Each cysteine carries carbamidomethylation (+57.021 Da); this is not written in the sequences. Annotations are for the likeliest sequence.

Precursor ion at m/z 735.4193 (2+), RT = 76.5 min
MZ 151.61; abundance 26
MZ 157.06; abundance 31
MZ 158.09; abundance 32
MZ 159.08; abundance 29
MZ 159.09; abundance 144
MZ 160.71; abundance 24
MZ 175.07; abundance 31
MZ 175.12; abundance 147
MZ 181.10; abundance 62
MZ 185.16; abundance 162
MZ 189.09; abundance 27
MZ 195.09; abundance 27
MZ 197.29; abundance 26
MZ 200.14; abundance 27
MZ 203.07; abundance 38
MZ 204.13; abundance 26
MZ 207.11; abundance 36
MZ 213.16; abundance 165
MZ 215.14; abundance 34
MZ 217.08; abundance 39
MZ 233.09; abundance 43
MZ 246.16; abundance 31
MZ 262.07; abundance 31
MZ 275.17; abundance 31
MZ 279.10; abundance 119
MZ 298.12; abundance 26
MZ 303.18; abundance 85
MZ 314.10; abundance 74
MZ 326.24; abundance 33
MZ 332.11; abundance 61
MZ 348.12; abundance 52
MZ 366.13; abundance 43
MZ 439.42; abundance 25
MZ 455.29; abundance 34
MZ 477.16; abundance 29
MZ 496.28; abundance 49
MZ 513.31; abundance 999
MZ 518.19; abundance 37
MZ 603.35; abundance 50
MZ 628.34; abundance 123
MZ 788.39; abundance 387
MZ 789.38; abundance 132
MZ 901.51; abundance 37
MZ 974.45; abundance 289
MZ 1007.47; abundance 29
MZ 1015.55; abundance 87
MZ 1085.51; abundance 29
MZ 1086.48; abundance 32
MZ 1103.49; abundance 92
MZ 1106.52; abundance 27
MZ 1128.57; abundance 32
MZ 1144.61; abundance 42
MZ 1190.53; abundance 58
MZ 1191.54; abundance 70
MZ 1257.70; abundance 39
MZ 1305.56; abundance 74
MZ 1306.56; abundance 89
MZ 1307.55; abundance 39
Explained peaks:
b2 213.16
a2 185.16
y12 1015.55
y7 603.35
y13 1144.61
y14 1257.70
y11 901.51
b4 455.29
b3 326.24
y3 275.17
y2-H2O 200.14
Proposed peptides:
1) IVIENLGGAGGTIGAK: probable
Elemental formula: C64H112N18O21
Mass error: -0.6 ppm
Intensity explained: 15%
Backbone bonds with an ion: 6 of 15
From protein: Extra-cytoplasmic Solute Receptor (bug, Q1LS60)
Residues: 65-80
Protein's organism: Cupriavidus metallidurans
Specificity: one end was not made by the enzyme

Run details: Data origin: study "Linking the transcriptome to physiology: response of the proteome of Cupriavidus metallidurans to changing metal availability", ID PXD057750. organism=Cupriavidus metallidurans CH34. Sample conditions: medium: Tris-buffered mineral salt medium with sodium gluconate. Protein cleavage by trypsin. The measurements used Orbitrap Exploris 480 as the mass spectrometer and HCD for fragmentation.